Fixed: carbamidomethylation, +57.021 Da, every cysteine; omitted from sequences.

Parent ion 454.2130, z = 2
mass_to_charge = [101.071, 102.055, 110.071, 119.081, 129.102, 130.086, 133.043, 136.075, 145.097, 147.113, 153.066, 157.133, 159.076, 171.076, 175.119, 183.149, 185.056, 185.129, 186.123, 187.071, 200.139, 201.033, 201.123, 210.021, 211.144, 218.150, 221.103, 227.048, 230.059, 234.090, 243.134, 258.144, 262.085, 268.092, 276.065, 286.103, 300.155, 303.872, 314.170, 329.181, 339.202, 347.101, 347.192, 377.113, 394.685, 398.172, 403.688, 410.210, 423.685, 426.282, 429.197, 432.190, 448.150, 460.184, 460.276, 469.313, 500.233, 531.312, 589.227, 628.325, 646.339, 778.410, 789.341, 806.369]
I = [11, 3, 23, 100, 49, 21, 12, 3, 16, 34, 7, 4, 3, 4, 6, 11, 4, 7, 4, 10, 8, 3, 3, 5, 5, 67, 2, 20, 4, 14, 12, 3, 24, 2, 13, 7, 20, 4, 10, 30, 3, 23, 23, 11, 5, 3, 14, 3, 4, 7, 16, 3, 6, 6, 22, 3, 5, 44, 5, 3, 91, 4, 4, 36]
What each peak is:
- 129.102: y1-H2O+
- 130.086: y1-NH3+
- 133.043: imm C(cam)
- 147.113: y1+
- 157.133: int. AL-CO
- 159.076: int. DA-CO
- 185.129: int. AL
- 187.071: int. DA
- 200.139: y2-H2O+
- 201.123: y2-NH3+
- 218.150: y2+
- 234.090: a2+
- 243.134: int. LQ(+0.98)
- 262.085: b2+
- 276.065: int. CD
- 300.155: int. DAL
- 314.170: int. ALQ(+0.98)
- 329.181: y3-H2O+
- 347.101: int. CDA
- 347.192: y3+
- 377.113: b3+
- 394.685: y7-H2O++
- 403.688: y7++
- 429.197: int. DALQ(+0.98)
- 448.150: b4+
- 460.184: int. CDAL
- 460.276: y4+
- 531.312: y5+
- 628.325: y6-H2O+
- 646.339: y6+
- 789.341: y7-NH3+
- 806.369: y7+
Rank 1: TCDALQ(+0.98)AK, confident, 99%
Modifications: deamidation on Q6
Calculated mass: 906.4117 Da
Mass error: -0.3 ppm
Bond coverage: 7 of 7
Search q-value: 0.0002

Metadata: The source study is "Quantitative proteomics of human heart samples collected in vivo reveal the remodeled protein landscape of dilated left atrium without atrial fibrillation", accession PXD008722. The sample was prepared from Homo sapiens. Recorded for this sample: material: right atrium biopsy; clinical group: mitral valve regurgitation; fraction: 9. Proteolytic enzyme: trypsin. The fragmentation method was HCD, and the measurements were made on Q Exactive.